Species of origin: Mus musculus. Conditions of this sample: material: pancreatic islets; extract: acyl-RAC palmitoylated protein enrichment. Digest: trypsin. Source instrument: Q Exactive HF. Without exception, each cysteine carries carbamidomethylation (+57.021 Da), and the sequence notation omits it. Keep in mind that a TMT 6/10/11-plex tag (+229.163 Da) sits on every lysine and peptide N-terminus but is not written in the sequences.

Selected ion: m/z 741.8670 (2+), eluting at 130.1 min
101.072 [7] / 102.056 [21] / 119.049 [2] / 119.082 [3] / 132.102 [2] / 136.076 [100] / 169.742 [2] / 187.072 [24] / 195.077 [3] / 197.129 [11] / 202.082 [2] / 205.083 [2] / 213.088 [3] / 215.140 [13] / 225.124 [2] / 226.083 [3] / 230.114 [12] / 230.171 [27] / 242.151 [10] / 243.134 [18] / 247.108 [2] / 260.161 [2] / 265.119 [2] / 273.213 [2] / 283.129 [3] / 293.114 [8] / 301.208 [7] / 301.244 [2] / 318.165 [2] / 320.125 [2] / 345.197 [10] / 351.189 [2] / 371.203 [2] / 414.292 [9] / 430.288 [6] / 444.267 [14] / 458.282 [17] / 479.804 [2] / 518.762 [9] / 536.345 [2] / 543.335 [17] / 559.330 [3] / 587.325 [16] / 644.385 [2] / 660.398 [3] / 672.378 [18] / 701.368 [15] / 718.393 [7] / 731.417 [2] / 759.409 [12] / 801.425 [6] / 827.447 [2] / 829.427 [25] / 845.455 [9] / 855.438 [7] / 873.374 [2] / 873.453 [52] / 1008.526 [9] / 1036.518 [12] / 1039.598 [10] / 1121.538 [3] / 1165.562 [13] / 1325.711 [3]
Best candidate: ALEESNYELEG (confident, 99%)
PTMs: only the fixed ones
Theoretical neutral mass: 1481.7089 Da
Bonds covered: 9 of 10
Order taken from the database: E10-G11
Peak annotations: {"Imm-E": 102.06, "Imm-Y": 136.08, "y2-H2O": 187.07, "internal-SN": 202.08, "y2": 205.08, "internal-LE-CO": 215.14, "internal-LE-H2O": 225.12, "tag ion": 230.17, "internal-LE": 243.13, "internal-YE-CO": 265.12, "a1": 273.21, "internal-YE": 293.11, "b1": 301.21, "y3": 318.17, "b2": 414.29, "b3": 543.34, "a4": 644.39, "b4": 672.38, "a5": 731.42, "b5": 759.41, "a6": 845.46, "b6-H2O": 855.44, "b6": 873.45, "a7": 1008.53, "b7": 1036.52, "b8": 1165.56}